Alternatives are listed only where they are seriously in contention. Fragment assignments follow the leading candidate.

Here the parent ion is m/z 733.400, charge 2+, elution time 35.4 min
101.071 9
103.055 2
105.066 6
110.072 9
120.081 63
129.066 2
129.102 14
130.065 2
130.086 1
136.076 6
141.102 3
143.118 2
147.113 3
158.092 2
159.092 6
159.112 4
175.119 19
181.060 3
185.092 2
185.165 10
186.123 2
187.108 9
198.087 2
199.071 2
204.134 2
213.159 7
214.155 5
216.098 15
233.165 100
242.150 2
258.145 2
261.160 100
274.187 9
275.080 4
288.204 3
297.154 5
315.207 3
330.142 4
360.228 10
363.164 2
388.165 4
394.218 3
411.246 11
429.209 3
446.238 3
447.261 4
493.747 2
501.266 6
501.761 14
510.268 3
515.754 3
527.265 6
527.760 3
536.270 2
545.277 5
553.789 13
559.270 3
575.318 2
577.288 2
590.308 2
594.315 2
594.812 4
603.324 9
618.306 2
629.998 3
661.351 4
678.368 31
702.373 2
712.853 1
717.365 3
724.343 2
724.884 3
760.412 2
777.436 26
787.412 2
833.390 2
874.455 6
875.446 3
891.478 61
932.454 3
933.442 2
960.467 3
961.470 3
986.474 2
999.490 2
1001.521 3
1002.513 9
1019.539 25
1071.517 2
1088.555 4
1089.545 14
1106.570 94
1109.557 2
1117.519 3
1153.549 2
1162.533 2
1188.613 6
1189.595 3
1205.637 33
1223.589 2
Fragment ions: 175.119 = y1, 274.187 = y2, 411.246 = y3, 678.368 = y6, 777.436 = y7, 891.478 = y8, 1019.539 = y9, 510.268 = y9++, 1106.570 = y10, 553.789 = y10++, 1205.637 = y11, 603.324 = y11++, 261.160 = b2, 360.228 = b3, 447.261 = b4, 575.318 = b5, 158.092 = y1-NH3, 394.218 = y3-NH3, 760.412 = y7-NH3, 874.455 = y8-NH3, 1001.521 = y9-H2O, 1002.513 = y9-NH3, 501.266 = y9-H2O++, 501.761 = y9-NH3++, 1088.555 = y10-H2O, 1089.545 = y10-NH3, 545.277 = y10-NH3++, 1188.613 = y11-NH3, 594.315 = y11-H2O++, 594.812 = y11-NH3++, 233.165 = a2, 724.884 = precursor-NH3++, 159.112 = int VS-CO, 185.165 = int LV-CO, 187.108 = int VS, 198.087 = int SQ-H2O, 213.159 = int LV, 216.098 = int SQ, 330.142 = int SQN, 429.209 = int VSQN, 101.071 = immonium Q, 110.072 = immonium H, 120.081 = immonium F
Sequence: FLVSQNVD[Dehydrated]GLHVR
How sure: high, 85%
Other candidates: none of these, very low, 15%
Formula: C66H104N20O18 | Bond coverage: 9 of 12 | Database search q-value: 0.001 | Protein match: NAD-dependent protein deacylase sirtuin-6 (SIRT6, Q8N6T7) | Measured neutral mass: 1464.785 Da

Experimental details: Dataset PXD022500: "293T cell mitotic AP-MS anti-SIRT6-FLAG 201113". The sample was prepared from Homo sapiens. Sample conditions: strain: HEK293T; material: cells; treatment: paclitaxel (mitotic arrest); time: mitosis; medium: DMEM with 10% fetal bovine serum; extract: anti-FLAG immunoprecipitation, in-gel digest. Digested with trypsin. The mass spectrometer used was Q Exactive HF, with HCD as the fragmentation method.